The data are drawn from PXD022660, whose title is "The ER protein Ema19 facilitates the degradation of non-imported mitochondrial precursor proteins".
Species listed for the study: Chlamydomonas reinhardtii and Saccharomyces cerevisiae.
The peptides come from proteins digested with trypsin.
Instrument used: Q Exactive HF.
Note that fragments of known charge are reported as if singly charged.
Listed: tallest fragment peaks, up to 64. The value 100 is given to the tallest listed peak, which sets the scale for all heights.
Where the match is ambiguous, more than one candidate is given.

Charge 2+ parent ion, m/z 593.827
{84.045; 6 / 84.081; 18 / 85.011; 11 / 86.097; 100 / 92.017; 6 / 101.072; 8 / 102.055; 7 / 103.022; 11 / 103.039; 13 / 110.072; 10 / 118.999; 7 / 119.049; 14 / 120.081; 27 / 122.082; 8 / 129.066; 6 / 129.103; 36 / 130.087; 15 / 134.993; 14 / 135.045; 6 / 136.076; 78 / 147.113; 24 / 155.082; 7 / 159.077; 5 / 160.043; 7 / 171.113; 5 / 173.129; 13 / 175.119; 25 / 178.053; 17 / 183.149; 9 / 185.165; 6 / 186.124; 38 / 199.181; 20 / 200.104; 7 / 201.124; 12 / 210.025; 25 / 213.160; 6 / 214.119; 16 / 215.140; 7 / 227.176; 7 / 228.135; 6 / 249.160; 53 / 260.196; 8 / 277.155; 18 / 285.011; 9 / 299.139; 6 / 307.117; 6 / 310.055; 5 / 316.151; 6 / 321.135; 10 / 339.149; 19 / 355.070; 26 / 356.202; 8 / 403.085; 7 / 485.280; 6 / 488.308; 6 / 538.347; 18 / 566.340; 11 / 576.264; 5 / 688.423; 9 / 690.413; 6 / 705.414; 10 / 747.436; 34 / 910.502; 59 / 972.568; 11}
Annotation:
ion	m/z
imm L/I	86.097
imm Y	136.076
y8	910.502
a2	249.160
y7	747.436
y1	175.119
b2	277.155
y6	690.413
Peptide: LYYGSTITLR
Match confidence: strong, 90%
Modifications: none; Explained intensity: 37%; Backbone bonds with an ion: 4 of 9; Protein: Probable dolichyl-phosphate-mannose--protein mannosyltransferase 7 (PMT7, Q06644); Taxon: Saccharomyces cerevisiae; Precursor neutral mass: 1185.639 Da; Stretches of unproven order: L1-Y2, S5-L9